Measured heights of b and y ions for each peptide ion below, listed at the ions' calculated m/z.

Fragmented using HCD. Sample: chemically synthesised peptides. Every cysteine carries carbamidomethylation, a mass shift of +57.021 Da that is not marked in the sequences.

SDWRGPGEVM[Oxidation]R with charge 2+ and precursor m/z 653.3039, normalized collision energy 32
175.119	134	y1
203.066	8	b2
322.154	8	y2
389.146	11	b3
421.223	32	y3
443.196	9	b8^2+
459.235	10	y8^2+
545.247	62	b4
552.274	999	y9^2+
602.268	16	b5
704.340	27	y6
756.342	7	b7
761.361	72	y7
885.385	85	b8
984.453	44	b9
1131.489	18	b10

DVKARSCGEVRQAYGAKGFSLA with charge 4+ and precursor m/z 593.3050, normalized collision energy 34
203.139	332	y2
215.103	227	b2
285.672	28	b5^2+
290.171	42	y3
329.188	27	b6^2+
343.198	14	b3
414.235	19	b4
420.216	80	b11^3+
457.243	10	y9^2+
462.902	12	b12^3+
486.581	19	b13^3+
494.261	20	y5
502.235	63	b9^2+
540.935	32	b14^3+
556.790	14	y11^2+
559.942	89	b15^3+
571.951	21	y16^3+
583.621	118	b16^3+
626.320	95	b17^3+
629.820	44	b11^2+
645.327	177	b18^3+
652.995	77	y18^3+
676.674	557	y19^3+
684.375	163	y13^2+
694.350	59	b19^3+
719.372	999	y20^3+
723.360	104	b20^3+
729.368	72	b13^2+
750.414	37	y8
752.395	77	y21^3+
777.407	70	y15^2+
810.899	51	b14^2+
839.410	136	b15^2+
874.928	315	b16^2+
913.478	24	y9
938.976	43	b17^2+
967.487	29	b18^2+
1003.463	28	b9

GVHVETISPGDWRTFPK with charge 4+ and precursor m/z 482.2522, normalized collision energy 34
147.113	836	y1
157.097	206	b2
244.166	554	y2
294.156	277	b3
417.735	292	y6^2+
460.745	134	b9^2+
475.248	133	y7^2+
503.759	231	y8^2+
522.267	130	b5
552.285	999	y9^2+
595.801	482	y10^2+
623.315	499	b6
736.399	168	b7
1006.510	166	y8

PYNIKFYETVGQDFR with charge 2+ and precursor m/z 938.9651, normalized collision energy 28
175.119	49	y1
261.123	128	b2
322.187	517	y2
375.166	875	b3
437.214	35	y3
488.250	429	b4
565.273	39	y4
616.345	188	b5
622.294	239	y5
695.344	111	y11^2+
721.363	99	y6
751.886	33	y12^2+
763.414	221	b6
808.907	277	y13^2+
822.410	223	y7
890.439	138	y14^2+
926.477	123	b7
951.453	274	y8
1055.520	105	b8
1114.516	574	y9
1156.567	32	b9
1255.636	72	b10
1261.585	999	y10
1312.657	14	b11
1389.680	604	y11
1440.716	15	b12
1502.764	109	y12
1555.743	174	b13
1616.807	71	y13
1702.811	14	b14
1779.870	12	y14

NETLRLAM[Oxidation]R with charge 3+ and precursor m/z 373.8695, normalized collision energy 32
175.119	699	y1
244.093	89	b2
322.154	267	y2
331.692	577	y5^2+
388.234	999	y6^2+
393.191	269	y3
438.758	534	y7^2+
503.279	131	y8^2+
506.276	157	y4

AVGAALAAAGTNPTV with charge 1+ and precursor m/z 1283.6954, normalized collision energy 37
171.113	371	b2
219.134	286	y2
228.134	519	b3
299.171	681	b4
316.187	999	y3
370.208	773	b5
430.230	107	y4
483.293	620	b6
554.330	514	b7
625.367	226	b8

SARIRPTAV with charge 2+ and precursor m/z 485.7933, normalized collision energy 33
118.086	431	y1
159.076	461	b2
189.123	439	y2
290.171	55	y3
292.685	340	b5^2+
315.178	307	b3
341.211	33	b6^2+
387.224	434	y4
391.735	137	b7^2+
406.759	130	y7^2+
427.254	320	b8^2+
428.262	92	b4
442.277	86	y8^2+
543.325	479	y5
584.363	225	b5
656.409	999	y6

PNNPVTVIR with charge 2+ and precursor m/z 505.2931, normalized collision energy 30
175.119	169	y1
212.103	651	b2
288.203	131	y2
326.146	485	b3
342.724	145	y6^2+
387.271	46	y3
488.319	132	y4
587.388	105	y5
684.440	999	y6
798.483	599	y7
912.526	316	y8

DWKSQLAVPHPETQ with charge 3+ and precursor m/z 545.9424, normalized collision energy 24
147.076	357	y1
248.124	59	y2
302.114	62	b2
323.153	59	b5^2+
354.669	132	y6^2+
379.695	209	b6^2+
404.203	45	y7^2+
415.214	477	b7^2+
439.722	16	y8^2+
464.748	130	b8^2+
474.219	131	y4
496.264	31	y9^2+
611.278	35	y5
645.299	180	b5
667.857	128	y12^2+
694.852	106	b12^2+
708.331	999	y6
745.375	296	b13^2+
758.383	150	b6
807.400	234	y7
829.420	420	b7
878.437	152	y8
928.489	53	b8

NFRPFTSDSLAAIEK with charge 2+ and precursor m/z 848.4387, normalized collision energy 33
147.113	438	y1
262.119	49	b2
276.155	445	y2
389.239	289	y3
418.220	254	b3
460.277	251	y4
483.227	86	b8^2+
526.743	312	b9^2+
531.314	155	y5
583.285	222	b10^2+
618.804	441	b11^2+
654.323	149	b12^2+
662.341	57	b5
731.430	73	y7
763.389	66	b6
791.417	29	y14^2+
850.421	58	b7
965.448	397	b8
1052.480	470	b9
1165.564	210	b10
1181.605	28	y11
1236.601	338	b11
1278.658	115	y12
1307.638	999	b12
1420.722	320	b13
1549.765	234	b14

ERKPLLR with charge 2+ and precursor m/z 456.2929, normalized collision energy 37
175.119	999	y1
286.151	176	b2
391.772	486	y6^2+
414.246	151	b3
498.340	676	y4
624.383	135	b5
626.435	436	y5
737.467	220	b6